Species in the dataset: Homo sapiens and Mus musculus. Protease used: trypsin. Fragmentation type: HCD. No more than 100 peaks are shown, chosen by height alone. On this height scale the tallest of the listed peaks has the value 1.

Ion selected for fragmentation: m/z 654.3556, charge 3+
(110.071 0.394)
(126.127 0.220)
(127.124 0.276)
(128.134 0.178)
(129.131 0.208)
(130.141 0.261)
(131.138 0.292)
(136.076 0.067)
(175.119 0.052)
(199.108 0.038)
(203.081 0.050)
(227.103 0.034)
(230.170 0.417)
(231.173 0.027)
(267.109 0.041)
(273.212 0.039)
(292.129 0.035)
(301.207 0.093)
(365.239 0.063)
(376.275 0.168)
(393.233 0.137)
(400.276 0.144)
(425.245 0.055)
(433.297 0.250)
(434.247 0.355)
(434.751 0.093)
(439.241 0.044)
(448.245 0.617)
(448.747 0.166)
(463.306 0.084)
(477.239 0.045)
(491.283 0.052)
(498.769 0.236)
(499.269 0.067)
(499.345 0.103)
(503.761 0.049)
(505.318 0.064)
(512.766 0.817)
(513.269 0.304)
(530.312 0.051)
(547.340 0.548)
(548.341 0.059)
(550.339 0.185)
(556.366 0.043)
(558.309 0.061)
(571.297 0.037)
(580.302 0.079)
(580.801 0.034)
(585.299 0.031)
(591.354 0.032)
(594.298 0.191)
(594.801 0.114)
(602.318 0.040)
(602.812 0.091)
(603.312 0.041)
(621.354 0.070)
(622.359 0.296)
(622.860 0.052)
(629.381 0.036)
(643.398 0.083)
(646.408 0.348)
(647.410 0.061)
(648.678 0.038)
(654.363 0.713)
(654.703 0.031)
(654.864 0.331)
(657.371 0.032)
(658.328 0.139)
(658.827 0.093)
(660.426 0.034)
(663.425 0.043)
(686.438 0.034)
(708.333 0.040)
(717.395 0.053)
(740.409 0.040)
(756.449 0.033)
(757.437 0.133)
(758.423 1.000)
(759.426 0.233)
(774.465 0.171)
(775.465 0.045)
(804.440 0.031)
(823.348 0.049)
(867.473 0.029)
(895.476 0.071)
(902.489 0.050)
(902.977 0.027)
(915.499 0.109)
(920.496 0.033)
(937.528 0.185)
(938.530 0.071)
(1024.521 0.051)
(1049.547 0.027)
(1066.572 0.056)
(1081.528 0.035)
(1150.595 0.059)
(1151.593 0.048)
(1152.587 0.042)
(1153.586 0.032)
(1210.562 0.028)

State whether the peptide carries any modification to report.
Yes, it has a TMT 6/10/11-plex tag on the N-terminus and a TMT 6/10/11-plex tag on K14.

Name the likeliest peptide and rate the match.
[TMT6plex]-AVVGSDHEYQVNGK[TMT6plex], confident, 99%

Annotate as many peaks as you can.
758.423 is b_6; 512.766 is b_8++; 448.245 is b_7++; 547.340 is y_3; 230.170 is cleaved tag; 110.071 is imm. H; 646.408 is y_4; 513.269 is b_8++ M+1; 131.138 is reporter ion; 127.124 is reporter ion; 130.141 is reporter ion; 433.297 is y_2; 759.426 is b_6 M+1; 126.127 is reporter ion; 129.131 is reporter ion; 594.298 is b_9++; 937.528 is y_6; 128.134 is reporter ion; 774.465 is y_5; 376.275 is y_1; 448.747 is b_7++ M+1; 400.276 is b_2; 658.328 is b_10++; 757.437 is y_5-NH3; 594.801 is b_9++ M+1; 499.345 is b_3; 301.207 is b_1; 658.827 is b_10++ M+1; 643.398 is b_5; 938.530 is y_6 M+1; 895.476 is b_7; 136.076 is imm. Y; 647.410 is y_4 M+1; 548.341 is y_3 M+1; 1066.572 is y_7; 1024.521 is b_8; 530.312 is y_3-NH3; 503.761 is b_8-H2O++; 775.465 is y_5 M+1; 439.241 is b_7-H2O++; 556.366 is b_4; 267.109 is internal HE; 740.409 is b_6-H2O; 602.318 is y_8++; 273.212 is a_1; 648.678 is precursor-NH3+++; 629.381 is y_4-NH3; 292.129 is internal YQ; 920.496 is y_6-NH3; 231.173 is cleaved tag M+1; 1049.547 is y_7-NH3

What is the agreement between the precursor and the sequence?
Error +1.5 ppm vs. calculated m/z 654.3546.

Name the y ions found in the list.
y1, y2, y3, y4, y5, y6, y7 and y8.

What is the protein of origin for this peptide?
Septin-9 (SEPTIN9, Q9UHD8, Homo sapiens), residues 498 to 511; it is shared, with other genes numbering 1.

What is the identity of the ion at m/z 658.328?
m/z 658.328 corresponds to b_10++, i.e. the first 10 residues (AVVGSDHEYQ), charge 2+.